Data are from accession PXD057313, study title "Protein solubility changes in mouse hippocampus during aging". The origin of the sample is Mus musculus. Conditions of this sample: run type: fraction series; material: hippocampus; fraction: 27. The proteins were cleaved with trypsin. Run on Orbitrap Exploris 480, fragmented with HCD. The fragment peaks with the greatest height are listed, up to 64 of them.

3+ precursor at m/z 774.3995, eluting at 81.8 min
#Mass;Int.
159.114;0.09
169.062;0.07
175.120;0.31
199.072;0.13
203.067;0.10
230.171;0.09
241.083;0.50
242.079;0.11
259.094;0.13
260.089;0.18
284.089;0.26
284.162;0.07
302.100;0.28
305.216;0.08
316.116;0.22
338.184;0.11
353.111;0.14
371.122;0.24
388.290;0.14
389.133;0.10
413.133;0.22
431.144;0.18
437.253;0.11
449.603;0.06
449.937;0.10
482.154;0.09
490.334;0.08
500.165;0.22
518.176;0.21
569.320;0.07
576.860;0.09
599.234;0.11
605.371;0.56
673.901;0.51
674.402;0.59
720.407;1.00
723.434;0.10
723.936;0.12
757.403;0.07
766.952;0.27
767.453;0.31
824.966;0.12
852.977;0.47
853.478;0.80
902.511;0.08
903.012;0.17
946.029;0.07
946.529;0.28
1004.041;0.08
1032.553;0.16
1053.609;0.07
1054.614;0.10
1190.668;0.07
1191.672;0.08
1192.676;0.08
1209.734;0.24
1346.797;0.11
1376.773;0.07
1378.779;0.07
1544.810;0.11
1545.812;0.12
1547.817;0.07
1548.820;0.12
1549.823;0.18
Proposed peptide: [+42.0106]-SEGDSVGDSVHGK[+304.2071]PSVVYR [0.99]
Modified residues: acetylation on the N-terminus and a TMTpro tag on K13; Matched intensity: 73%; Bonds covered: 14 of 18; Neutral mass: 2320.177 Da; Order not shown by the fragments: S1-E2, G7-D8, P14-V16
Fragment annotation: 175.120 is y1 | 203.067 is internal-DS | 241.083 is b2-18 | 242.079 is internal-GDS-18 | 259.094 is b2 | 260.089 is internal-GDS | 284.089 is internal-EGD-18 | 284.162 is internal-PSV | 302.100 is internal-EGD | 305.216 is whole tag | 316.116 is b3 | 338.184 is y2 | 389.133 is internal-EGDS | 413.133 is b4-18 | 431.144 is b4 | 437.253 is y3 | 490.334 is internal-GK[+304.2071] | 500.165 is b5-18 | 518.176 is b5 | 576.860 is y7(2+) | 599.234 is b6-18 | 605.371 is y8(2+) | 673.901 is y9(2+) | 674.402 is y9(2+)+i | 720.407 is y6 | 723.434 is y10(2+) | 723.936 is y10(2+)+i | 766.952 is y11(2+) | 767.453 is y11(2+)+i | 852.977 is y13(2+) | 853.478 is y13(2+)+i | 902.511 is y14(2+) | 946.029 is y15(2+) | 1209.734 is y8 | 1346.797 is y9